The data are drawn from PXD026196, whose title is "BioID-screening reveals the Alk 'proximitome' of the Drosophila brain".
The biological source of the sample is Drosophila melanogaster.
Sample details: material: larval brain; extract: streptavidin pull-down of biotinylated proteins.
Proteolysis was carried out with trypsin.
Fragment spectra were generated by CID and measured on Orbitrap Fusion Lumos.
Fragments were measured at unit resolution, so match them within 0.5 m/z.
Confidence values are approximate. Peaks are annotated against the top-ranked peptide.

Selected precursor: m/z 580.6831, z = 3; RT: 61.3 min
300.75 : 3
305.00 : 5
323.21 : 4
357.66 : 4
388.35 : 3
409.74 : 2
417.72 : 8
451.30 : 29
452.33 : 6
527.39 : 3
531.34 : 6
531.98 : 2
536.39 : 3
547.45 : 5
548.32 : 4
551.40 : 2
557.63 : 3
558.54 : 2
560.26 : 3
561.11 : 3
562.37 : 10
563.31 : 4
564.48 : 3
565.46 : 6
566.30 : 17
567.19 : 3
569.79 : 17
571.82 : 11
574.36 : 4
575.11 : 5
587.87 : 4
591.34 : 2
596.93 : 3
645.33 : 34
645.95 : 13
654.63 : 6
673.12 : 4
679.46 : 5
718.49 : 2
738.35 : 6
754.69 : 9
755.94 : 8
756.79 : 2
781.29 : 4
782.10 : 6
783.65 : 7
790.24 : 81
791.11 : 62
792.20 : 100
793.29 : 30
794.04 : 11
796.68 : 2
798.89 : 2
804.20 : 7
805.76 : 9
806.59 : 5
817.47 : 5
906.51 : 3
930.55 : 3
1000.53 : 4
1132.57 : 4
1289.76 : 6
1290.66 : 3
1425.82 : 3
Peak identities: 451.30 [y1 +K[TMTpro]], 566.30 [y2 +D], 679.46 [y3 +L], 906.51 [y5 +IN], 1132.57 [y7 +PE], 417.72 [b4++], 531.34 [b6++ +IN], 587.87 [b7++ +L], 1289.76 [b8 +D], 591.34 [b2-NH3], 645.33 [b8++ or y8++], 567.19 [y2 isotope], 1290.66 [b8 isotope]
Proposed sequence: [TMTpro]-FRPEINLDK[TMTpro]
Match confidence: 99%
Other contenders: none close
Elemental formula: C67[13C]14H132N16[15N]4O21; Backbone bonds with an ion: 5 of 8; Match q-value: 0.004; Protein match: Large ribosomal subunit protein uL15 (RpL27A, P41092); Observed mass: 1739.027 Da